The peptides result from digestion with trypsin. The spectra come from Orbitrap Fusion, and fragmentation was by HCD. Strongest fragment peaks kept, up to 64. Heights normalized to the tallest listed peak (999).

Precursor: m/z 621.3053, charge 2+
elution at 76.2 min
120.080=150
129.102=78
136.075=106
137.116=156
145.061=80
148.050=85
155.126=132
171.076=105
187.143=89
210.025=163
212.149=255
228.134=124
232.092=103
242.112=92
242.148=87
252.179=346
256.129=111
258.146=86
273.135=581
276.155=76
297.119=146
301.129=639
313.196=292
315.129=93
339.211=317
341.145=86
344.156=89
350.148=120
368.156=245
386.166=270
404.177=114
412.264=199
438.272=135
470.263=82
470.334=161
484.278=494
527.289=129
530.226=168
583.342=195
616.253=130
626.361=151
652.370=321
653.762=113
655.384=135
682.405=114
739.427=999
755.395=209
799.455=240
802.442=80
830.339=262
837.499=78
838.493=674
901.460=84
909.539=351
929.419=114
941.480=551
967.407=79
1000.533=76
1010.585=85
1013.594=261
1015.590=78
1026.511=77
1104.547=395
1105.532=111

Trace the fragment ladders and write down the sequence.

Taking the precursor at m/z 621.3053 with its charge of 2+, we get a neutral mass of 1240.596 Da.

Beginning at water plus a proton (19.018), read the y ions from the C-terminus:
y1 155.126: +136.108 = K(+8.01)
y2 212.149: +57.023 = G
y3 313.196: +101.047 = T
y4 412.264: +99.068 = V
y5 527.289: +115.025 = D
y6 626.361: +99.072 = V
y7 755.395: +129.034 = E
y8 941.480: +186.085 = W
y9 1104.547: +163.067 = Y
The last y ion falls 137.06 short of MH+, which corresponds to H

b ladder, read from the N-terminal end, beginning with a proton (1.007):
b2 301.129: +300.122 = maybe H + Y, or N + W; order not shown
b4 616.253: +315.124 = maybe E + W; order not shown
b6 830.339: +214.086 = maybe D + V; order not shown
b7 929.419: +99.080 = V
How far from the last b ion to MH+ minus water? 294.17 = unidentified residues

The matching sequence is HYWEVDVTGK[Label:13C(6)15N(2)], which has a calculated mass of 1240.597 Da.

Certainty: 99%
Fragment assignments:
Y immonium: 136.075
y1-H2O: 137.116
y1: 155.126
y2: 212.149
internal VTG: 258.146
a2: 273.135
b2: 301.129
y3: 313.196
y4: 412.264
y5: 527.289
internal WEVD: 530.226
b4: 616.253
y6: 626.361
y7: 755.395
b6: 830.339
b7: 929.419
y8: 941.480
y9: 1104.547